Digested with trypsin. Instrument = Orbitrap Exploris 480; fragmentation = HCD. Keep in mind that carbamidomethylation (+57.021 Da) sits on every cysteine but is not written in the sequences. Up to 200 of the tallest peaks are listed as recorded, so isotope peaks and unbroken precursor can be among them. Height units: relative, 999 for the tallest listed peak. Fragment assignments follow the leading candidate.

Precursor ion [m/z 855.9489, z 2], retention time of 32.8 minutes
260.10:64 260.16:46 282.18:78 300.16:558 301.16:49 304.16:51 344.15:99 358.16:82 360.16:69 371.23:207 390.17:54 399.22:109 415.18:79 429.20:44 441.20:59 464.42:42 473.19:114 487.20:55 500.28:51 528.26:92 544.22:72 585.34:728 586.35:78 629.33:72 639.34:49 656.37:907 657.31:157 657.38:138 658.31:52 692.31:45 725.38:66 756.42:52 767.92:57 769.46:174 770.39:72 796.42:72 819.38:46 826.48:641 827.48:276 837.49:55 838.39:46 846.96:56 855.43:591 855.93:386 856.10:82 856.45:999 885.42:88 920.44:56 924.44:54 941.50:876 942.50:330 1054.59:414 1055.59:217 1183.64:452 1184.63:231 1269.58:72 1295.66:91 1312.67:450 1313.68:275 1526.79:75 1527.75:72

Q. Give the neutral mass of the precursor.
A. By the relation M = (m/z − 1.00728) × 2, M is 1709.883 Da.

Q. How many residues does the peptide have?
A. Length: 16 residues.

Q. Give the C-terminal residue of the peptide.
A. Residue: arginine (R).

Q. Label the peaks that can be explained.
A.
* 656.37 = y6
* 941.50 = y9
* 585.34 = y5
* 826.48 = y8
* 300.16 = b3
* 1183.64 = y11
* 1312.67 = y12
* 1054.59 = y10
* 827.48 = y8 13C
* 1313.68 = y12 13C
* 1184.63 = y11 13C
* 1055.59 = y10 13C
* 371.23 = a4
* 769.46 = y7
* 657.31 = b6
* 657.38 = y6 13C
* 473.19 = int(DVEE)
* 399.22 = b4
* 344.15 = int(DVE)
* 528.26 = b5
* 1295.66 = y12-NH3
* 885.42 = b8
* 358.16 = int(VEE)
* 415.18 = int(ELDG)
* 282.18 = int(IAP)
* 1526.79 = y14
* 770.39 = b7
* 846.96 = p-H2O^2+
* 487.20 = int(EELD)
* 924.44 = b9-H2O
* 658.31 = b6 13C
* 304.16 = y2
* 301.16 = b3 13C

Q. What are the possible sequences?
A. ALDVEELDGIAPALER [99%]

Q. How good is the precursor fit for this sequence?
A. By calculation the m/z is 855.9491, which means an error of -0.2 ppm.

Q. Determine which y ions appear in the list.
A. y2, y5, y6, y7, y8, y9, y10, y11, y12 and y14.

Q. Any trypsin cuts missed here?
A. Zero missed sites.